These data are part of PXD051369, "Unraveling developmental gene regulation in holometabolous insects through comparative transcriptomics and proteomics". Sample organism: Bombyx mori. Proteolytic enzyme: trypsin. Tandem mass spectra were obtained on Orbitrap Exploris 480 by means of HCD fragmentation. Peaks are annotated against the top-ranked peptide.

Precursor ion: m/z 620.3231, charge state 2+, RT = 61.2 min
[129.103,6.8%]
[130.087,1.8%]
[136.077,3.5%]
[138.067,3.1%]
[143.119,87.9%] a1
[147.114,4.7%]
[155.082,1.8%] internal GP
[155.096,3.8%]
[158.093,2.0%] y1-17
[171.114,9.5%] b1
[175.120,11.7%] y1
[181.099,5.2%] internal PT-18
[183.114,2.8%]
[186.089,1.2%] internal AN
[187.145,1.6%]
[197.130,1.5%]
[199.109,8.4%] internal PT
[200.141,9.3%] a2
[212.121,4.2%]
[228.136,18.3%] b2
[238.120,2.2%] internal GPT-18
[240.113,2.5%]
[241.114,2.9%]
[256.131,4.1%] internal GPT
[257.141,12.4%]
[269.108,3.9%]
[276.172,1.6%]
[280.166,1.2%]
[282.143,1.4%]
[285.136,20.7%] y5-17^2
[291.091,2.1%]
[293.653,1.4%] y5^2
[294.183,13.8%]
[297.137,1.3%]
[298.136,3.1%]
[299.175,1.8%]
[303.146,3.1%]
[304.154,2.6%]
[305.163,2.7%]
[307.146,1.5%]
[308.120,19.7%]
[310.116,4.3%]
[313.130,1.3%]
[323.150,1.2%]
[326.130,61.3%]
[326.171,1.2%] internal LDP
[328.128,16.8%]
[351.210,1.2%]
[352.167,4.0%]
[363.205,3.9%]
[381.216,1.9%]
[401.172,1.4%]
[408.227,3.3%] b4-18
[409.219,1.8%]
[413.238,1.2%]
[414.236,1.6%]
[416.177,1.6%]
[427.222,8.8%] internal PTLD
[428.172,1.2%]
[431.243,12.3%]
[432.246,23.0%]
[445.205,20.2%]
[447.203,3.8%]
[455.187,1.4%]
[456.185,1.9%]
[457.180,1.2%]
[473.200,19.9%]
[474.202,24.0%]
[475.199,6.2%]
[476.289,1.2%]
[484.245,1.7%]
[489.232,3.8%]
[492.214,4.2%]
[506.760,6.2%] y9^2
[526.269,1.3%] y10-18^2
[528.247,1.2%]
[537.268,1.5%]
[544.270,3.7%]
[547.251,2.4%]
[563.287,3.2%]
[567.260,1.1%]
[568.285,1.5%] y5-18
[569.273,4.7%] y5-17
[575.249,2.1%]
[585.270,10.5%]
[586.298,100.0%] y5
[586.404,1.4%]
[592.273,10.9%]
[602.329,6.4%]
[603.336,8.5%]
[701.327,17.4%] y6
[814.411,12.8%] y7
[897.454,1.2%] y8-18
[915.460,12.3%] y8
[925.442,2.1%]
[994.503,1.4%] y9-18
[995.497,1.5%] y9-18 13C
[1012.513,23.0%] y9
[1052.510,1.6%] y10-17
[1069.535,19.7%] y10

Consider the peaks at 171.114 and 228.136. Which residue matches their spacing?
The two peaks differ by 57.022; this matches glycine (G), residue mass 57.021.

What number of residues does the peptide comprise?
Peptide length = 11 residues.

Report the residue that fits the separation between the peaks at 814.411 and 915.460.
The step is 101.049; threonine (T) has residue mass 101.048 and matches it.

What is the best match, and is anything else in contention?
#1 (cam)-LGPTLDPANER (prob. 85%)
#2 anything else (prob. 15%)

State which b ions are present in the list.
b1 and b2.

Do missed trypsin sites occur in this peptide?
No missed sites.

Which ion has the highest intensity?
Identity of m/z 586.298: y5 - the last 5 residues (PANER), charge 1+.

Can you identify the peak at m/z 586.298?
That's y5 at m/z 586.298, in other words the last 5 residues (PANER), charge 1+.